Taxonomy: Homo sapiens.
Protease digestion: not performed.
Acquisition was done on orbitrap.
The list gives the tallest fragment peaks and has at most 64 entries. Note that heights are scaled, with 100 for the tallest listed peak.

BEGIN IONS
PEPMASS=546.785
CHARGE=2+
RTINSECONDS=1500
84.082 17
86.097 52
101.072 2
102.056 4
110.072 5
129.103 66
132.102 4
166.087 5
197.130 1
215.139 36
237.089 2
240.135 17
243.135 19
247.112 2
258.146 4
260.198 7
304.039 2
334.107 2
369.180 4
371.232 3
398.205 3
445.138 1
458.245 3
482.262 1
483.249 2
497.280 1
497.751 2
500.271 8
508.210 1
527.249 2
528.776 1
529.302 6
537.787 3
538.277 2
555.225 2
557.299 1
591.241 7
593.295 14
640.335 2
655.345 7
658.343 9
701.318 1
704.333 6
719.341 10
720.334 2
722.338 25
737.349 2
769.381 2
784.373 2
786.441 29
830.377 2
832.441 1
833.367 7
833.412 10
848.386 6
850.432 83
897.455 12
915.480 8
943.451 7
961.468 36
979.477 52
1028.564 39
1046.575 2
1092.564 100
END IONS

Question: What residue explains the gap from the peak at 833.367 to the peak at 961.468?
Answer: Subtraction gives 128.101, which matches the residue mass of lysine (K) (128.095).

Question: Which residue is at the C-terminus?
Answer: Leucine or isoleucine, i.e. L/I.

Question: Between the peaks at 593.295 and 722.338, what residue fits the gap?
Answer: The interval measures 129.043 and matches glutamate (E), residue mass 129.043.

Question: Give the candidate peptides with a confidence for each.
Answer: LEKEGM(ox)EKI - secure

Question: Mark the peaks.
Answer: 84.082 (immonium K-NH3) | 86.097 (immonium L/I) | 102.056 (immonium E) | 132.102 (y1) | 215.139 (a2) | 240.135 (int(EK-H2O)) | 243.135 (b2) | 258.146 (int(EK)) | 260.198 (y2) | 334.107 (int(EGM(ox))) | 371.232 (b3) | 482.262 (b4-H2O) | 483.249 (b4-NH3) | 500.271 (b4) | 529.302 (a5) | 537.787 (precursor-H2O 2+) | 538.277 (precursor-NH3 2+) | 557.299 (b5) | 593.295 (y5) | 640.335 (b6-CH4SO) | 658.343 (y6-CH4SO) | 704.333 (b6) | 722.338 (y6) | 786.441 (y7-CH4SO) | 833.367 (b7) | 833.412 (y7-NH3) | 850.432 (y7) | 915.480 (y8-CH4SO) | 943.451 (b8-H2O) | 961.468 (b8) | 979.477 (y8) | 1092.564 (precursor)